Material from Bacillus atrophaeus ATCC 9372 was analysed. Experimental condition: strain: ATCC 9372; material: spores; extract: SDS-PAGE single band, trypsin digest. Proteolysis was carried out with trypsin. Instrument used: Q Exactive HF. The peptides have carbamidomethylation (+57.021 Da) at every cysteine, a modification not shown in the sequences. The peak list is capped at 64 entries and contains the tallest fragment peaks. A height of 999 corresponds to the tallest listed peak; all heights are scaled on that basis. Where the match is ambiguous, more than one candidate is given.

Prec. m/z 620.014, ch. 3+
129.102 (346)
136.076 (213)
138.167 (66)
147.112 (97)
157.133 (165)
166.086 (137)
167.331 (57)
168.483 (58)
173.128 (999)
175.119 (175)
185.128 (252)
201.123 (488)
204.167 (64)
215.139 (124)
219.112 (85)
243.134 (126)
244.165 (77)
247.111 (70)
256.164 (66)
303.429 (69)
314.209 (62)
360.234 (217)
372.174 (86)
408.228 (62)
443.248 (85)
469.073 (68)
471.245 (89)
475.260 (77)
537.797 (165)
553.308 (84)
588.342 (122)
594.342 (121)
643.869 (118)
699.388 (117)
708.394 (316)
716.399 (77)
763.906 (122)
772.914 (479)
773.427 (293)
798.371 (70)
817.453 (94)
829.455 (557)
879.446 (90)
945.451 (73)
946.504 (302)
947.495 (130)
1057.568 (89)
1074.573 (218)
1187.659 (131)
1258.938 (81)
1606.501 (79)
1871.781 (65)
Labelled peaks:
m/z 175.119: y1 +R
m/z 360.234: y3 +GK
m/z 475.260: y4 +D
m/z 588.342: y5 +I
m/z 716.399: y6 +Q
m/z 817.453: y7 +T
m/z 946.504: y8 +E
m/z 1074.573: y9 +K
m/z 537.797: y9^2
m/z 1187.659: y10 +L
m/z 594.342: y10^2
m/z 643.869: y11^2 +V
m/z 708.394: y12^2 +E
m/z 772.914: y13^2 +E
m/z 829.455: y14^2 +I
m/z 553.308: y14^3
m/z 201.123: b2 +SI
m/z 314.209: b3 +I
m/z 443.248: b4 +E
m/z 699.388: y6-NH3
m/z 1057.568: y9-NH3
m/z 763.906: y13-H2O^2
m/z 173.128: a2
m/z 215.139: internal IE-CO
m/z 243.134: internal IE
m/z 372.174: internal IEE
m/z 471.245: internal IEEV
Peptide candidates:
  SIIEEVLKETQIDGKR (99%)
Formula: C80H140N22O28; Theoretical neutral mass: 1857.0207 Da; Intensity explained: 67%; Bond coverage: 13 of 15; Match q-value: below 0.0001; Taxon: Bacillus atrophaeus; Order not fixed by the main ion series: S1-I2, G14-K15